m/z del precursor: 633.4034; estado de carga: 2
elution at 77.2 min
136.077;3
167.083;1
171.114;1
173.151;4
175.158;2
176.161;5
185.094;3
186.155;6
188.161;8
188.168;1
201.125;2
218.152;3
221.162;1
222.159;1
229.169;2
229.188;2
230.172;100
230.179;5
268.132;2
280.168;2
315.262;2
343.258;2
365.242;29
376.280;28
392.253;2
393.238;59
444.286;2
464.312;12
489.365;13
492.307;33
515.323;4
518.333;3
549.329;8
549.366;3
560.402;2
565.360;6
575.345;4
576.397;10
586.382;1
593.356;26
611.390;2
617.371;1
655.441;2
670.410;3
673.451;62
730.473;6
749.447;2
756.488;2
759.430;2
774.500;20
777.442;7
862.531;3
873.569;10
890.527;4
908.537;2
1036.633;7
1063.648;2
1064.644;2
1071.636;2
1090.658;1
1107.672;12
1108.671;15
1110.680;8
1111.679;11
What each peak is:
| m/z | ion |
|---|---|
| 230.172 | tag ion |
| 673.451 | y4 |
| 393.238 | b1 |
| 492.307 | b2 |
| 365.242 | a1 |
| 376.280 | y1 |
| 593.356 | b3 |
| 774.500 | y5 |
| 489.365 | y2 |
| 464.312 | a2 |
| 873.569 | y6 |
| 576.397 | y3 |
| 777.442 | b5 |
| 565.360 | a3 |
| 575.345 | b3-H2O |
| 890.527 | b6 |
| 136.077 | Imm-Y |
| 862.531 | a6 |
| 185.094 | PS internal |
| 655.441 | y4-H2O |
| 201.125 | VT internal |
| 749.447 | a5 |
| 759.430 | b5-H2O |
| 756.488 | y5-H2O |
| 167.083 | PS-H2O internal |
Putative peptide: [TMT6plex]-YVTPSLK[TMT6plex]
How sure: 99%
Close rivals: none close
Mods: a TMT 6/10/11-plex tag on the N-terminus and a TMT 6/10/11-plex tag on K7
Theoretical neutral mass: 1264.7797 Da
Matched intensity: 75%
Cleavages seen: 6 of 6
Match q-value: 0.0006
Stretches of unproven order: none

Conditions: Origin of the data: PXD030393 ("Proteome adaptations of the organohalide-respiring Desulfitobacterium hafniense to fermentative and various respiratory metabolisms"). The sample was obtained from Desulfitobacterium hafniense DCB-2. Cleavage enzyme: trypsin. Fragment spectra were generated by HCD and measured on Orbitrap Fusion Lumos.